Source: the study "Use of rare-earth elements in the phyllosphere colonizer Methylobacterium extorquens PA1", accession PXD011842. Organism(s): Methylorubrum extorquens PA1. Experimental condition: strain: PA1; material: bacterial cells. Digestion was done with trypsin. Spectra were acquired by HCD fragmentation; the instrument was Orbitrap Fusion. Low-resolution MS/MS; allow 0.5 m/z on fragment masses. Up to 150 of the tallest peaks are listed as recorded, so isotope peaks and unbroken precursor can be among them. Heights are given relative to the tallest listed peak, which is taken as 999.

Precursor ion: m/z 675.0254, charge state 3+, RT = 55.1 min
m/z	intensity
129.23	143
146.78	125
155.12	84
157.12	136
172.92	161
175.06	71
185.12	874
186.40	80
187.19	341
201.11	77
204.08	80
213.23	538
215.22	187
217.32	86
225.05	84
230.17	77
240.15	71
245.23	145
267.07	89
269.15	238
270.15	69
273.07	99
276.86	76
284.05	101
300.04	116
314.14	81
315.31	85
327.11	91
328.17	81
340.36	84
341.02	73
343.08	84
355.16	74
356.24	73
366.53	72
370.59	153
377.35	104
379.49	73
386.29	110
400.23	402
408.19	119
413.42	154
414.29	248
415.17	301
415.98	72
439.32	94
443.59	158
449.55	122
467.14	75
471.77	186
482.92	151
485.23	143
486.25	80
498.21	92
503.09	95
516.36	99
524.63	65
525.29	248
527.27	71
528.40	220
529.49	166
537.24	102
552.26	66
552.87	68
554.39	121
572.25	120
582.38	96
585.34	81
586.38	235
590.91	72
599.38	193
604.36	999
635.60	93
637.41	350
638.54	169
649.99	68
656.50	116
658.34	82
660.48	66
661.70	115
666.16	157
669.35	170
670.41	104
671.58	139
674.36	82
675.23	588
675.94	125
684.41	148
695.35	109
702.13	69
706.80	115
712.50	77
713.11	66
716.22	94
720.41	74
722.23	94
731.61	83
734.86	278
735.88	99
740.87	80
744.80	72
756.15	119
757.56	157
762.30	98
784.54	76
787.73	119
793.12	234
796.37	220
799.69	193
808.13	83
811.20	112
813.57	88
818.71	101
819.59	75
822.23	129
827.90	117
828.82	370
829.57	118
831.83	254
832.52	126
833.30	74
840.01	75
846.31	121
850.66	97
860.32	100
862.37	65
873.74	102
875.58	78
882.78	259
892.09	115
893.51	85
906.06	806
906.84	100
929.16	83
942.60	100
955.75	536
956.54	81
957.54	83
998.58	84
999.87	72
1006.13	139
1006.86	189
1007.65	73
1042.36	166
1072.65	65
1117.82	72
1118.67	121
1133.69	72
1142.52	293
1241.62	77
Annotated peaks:
175.06	y1
400.23	y3
537.24	y4
684.41	y5
813.57	y6
942.60	y7
1241.62	y10
799.69	y13++
827.90	y14++
906.06	y16++
604.36	y16+++
955.75	y17++
637.41	y17+++
213.23	b2
449.55	b9++
157.12	y1-H2O
185.12	a2
734.86	y12++ or b14-H2O++
Candidates:
1. LVGVGEKVDALEEFHPQR	firm
Precursor error: +0.5 ppm
Matched intensity: 27%
Backbone bonds with an ion: 12 of 17
Protein: Signal recognition particle protein (ffh, A0AAX3WKD7)
Location: 272-289
Precursor neutral mass: 2022.054 Da
Residues whose order the peaks leave open: G3-V4, E6-V8, A10-L11, P16-Q17